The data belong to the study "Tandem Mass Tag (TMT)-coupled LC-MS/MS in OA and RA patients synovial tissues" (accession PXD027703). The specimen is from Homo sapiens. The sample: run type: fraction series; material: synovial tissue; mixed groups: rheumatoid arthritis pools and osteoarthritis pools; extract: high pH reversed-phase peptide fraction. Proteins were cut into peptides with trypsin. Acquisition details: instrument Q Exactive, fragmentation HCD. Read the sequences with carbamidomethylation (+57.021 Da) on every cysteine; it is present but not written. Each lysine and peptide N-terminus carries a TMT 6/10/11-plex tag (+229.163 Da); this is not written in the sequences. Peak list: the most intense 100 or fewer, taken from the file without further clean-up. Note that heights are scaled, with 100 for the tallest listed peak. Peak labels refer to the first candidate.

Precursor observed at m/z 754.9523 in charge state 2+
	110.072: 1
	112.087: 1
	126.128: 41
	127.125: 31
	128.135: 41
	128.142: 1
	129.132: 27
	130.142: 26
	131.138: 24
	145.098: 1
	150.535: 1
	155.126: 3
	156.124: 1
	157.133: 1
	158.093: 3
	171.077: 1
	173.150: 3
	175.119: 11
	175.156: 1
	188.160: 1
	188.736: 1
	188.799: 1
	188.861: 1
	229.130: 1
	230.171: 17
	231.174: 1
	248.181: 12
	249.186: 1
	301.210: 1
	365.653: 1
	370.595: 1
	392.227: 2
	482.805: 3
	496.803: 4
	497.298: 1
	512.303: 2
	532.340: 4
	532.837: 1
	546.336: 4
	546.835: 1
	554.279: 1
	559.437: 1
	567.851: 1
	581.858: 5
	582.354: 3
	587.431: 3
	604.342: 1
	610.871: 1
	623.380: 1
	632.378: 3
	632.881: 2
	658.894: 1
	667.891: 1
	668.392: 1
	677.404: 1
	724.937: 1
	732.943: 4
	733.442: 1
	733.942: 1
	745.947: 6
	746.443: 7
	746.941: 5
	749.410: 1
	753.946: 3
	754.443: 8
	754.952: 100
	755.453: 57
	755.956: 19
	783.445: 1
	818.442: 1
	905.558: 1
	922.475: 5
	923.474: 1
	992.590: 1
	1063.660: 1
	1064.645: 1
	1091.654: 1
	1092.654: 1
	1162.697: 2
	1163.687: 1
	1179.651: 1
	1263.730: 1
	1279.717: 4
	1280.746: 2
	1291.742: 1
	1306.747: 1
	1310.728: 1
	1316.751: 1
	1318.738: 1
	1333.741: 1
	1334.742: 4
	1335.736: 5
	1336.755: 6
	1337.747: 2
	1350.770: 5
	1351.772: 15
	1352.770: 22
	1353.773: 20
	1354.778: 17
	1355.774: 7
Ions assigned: 175.119 (y(1)+); 604.342 (y(6)+); 922.475 (y(9)+); 587.431 (b(1)+); 905.558 (b(4)+); 992.590 (b(5)+); 496.803 (b(5)++); 1091.654 (b(6)+); 546.336 (b(6)++); 1162.697 (b(7)+); 581.858 (b(7)++); 1263.730 (b(8)+); 632.378 (b(8)++); 667.891 (b(9)++); 158.093 (y(1)-NH3+); 229.130 (y(2)-NH3+); 623.380 (b(8)-H2O++); 1316.751 (b(9)-H2O+); 658.894 (b(9)-H2O++); 559.437 (a(1)+); 745.947 (precursor-H2O++); 746.443 (precursor-NH3++); 754.952 (precursor++); 112.087 (R-NH3 immonium); 230.171 (intact tag); 126.128 (tag reporter); 127.125 (tag reporter); 128.135 (tag reporter); 128.142 (tag reporter); 129.132 (tag reporter); 130.142 (tag reporter); 131.138 (tag reporter); 231.174 (intact tag M+1); 546.835 (b(6)++ M+1); 582.354 (b(7)++ M+1); 632.881 (b(8)++ M+1); 746.941 (precursor-NH3++ M+1); 755.453 (precursor++ M+1); 755.956 (precursor++ M+2); 923.474 (y(9)+ M+1); 1092.654 (b(6)+ M+1)
Likeliest peptide: KGFNSVATAR
Estimated probability: 0.98
Alternatives: none
PTMs: only the fixed ones | Calculated mass: 1507.8877 Da | Precursor mass error: +1.6 ppm | Cleavages seen: 7 of 9 | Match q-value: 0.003 | Source protein: Epoxide hydrolase 1 (EPHX1, P07099) | Protein positions: 197-206 | Precursor neutral mass: 1507.890 Da | Residues whose order the peaks leave open: G2-N4